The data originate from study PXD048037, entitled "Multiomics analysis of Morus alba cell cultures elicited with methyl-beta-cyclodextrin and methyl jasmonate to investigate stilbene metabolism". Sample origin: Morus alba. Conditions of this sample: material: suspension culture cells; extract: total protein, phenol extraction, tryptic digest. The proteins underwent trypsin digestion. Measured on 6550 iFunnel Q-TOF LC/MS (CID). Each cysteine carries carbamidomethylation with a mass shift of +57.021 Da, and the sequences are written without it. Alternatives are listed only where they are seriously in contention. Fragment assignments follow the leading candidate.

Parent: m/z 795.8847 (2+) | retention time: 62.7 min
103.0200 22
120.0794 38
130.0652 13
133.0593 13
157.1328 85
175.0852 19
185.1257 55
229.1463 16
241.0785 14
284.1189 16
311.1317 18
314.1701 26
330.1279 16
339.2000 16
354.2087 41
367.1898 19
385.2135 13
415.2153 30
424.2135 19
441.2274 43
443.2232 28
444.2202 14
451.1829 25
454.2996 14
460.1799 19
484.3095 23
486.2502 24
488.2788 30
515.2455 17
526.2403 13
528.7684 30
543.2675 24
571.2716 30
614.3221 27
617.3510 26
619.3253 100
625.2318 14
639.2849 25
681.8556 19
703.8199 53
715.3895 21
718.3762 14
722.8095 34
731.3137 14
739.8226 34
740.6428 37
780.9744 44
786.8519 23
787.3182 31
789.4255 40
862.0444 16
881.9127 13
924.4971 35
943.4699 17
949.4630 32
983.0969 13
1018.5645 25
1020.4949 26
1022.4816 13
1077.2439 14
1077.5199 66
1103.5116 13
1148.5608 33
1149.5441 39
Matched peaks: no assignments
Top candidate: unknown